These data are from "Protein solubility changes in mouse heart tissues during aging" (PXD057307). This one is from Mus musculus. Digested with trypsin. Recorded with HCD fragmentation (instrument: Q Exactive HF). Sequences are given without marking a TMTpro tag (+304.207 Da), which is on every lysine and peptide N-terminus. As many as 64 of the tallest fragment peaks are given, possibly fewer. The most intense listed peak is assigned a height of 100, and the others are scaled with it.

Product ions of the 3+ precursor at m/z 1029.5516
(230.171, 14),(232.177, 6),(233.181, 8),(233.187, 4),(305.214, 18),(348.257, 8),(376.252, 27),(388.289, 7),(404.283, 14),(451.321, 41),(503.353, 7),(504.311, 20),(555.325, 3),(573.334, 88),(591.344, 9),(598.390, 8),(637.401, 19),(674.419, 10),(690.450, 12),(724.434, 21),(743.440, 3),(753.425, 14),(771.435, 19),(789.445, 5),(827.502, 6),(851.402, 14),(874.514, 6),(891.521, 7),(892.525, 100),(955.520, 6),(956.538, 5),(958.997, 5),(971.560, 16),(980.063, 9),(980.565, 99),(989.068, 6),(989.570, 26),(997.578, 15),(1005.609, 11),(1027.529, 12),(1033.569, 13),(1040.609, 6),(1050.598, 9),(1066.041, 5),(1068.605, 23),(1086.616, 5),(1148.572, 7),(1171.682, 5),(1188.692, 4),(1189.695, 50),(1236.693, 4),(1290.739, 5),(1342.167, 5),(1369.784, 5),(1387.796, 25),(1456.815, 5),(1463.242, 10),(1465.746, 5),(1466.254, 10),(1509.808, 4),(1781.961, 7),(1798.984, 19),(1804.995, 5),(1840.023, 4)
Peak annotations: 451.321 (y1 +K); 598.390 (y2 +F); 827.502 (y4 +TQ); 956.538 (y5 +E); 1027.529 (y15 2+); 1342.167 (y21 2+); 404.283 (b1 +V); 503.353 (b2 +V); 674.419 (b4 +GN); 1033.569 (b7 +PFD); 958.997 (b15 2+); 1066.041 (b17 2+ +VD); 305.214 (tag ion)
Interpretation: VVGNPFDSRTEQGPQVDETQFK (prob. 90%)
Modified residues: only the fixed ones; Molecular formula: C123[13C]14H214N32[15N]4O44; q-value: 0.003; Measured neutral mass: 3085.633 Da; Residues whose order the peaks leave open: G3-N4, P5-D7, S8-Q15, V16-D17, T19-Q20